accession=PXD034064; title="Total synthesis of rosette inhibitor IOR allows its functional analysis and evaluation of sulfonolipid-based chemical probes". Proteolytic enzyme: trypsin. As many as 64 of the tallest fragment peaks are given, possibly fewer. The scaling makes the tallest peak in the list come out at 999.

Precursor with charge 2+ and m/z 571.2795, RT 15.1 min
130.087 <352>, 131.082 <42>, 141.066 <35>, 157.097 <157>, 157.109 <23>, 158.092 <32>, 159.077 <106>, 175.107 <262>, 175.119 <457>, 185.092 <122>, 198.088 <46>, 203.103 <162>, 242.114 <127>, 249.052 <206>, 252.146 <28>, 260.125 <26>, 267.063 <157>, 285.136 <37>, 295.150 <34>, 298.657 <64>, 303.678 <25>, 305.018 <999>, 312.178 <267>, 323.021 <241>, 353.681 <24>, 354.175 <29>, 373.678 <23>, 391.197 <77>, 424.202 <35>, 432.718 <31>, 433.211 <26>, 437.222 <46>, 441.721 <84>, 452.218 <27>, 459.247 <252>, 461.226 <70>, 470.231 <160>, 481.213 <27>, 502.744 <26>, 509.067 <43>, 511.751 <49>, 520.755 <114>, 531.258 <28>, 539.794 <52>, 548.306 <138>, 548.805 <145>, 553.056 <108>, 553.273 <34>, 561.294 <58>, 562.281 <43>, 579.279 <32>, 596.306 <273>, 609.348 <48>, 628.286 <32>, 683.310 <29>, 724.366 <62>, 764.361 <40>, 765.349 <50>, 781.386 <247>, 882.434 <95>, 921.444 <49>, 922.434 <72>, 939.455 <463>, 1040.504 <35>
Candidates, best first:
1. TTGTGQHFHR (confidence 99%)
Modifications: none; Elemental formula: C48H72N18O15; Bonds covered: 9 of 9; Protein: Hsp16-like protein (PTSG_01546, F2U0N4); Neutral mass: 1140.544 Da; Order not fixed by the main ion series: none
What each peak is: 131.082: TG-CO internal, 141.066: TG-H2O internal, 157.109: y1-H2O, 158.092: y1-NH3, 159.077: TG internal, 175.107: a2, 175.119: y1, 185.092: b2-H2O, 203.103: b2, 242.114: b3-H2O, 260.125: b3, 285.136: HF internal, 295.150: y2-NH3, 312.178: y2, 354.175: y5-NH3^2, 391.197: y6^2, 432.718: y7-H2O^2, 433.211: y7-NH3^2, 441.721: y7^2, 459.247: y3, 461.226: y8-H2O^2, 470.231: y8^2, 511.751: y9-H2O^2, 520.755: y9^2, 579.279: y4-NH3, 596.306: y4, 683.310: b7, 724.366: y5, 764.361: y6-NH3, 781.386: y6, 882.434: y7, 921.444: y8-H2O, 922.434: y8-NH3, 939.455: y8, 1040.504: y9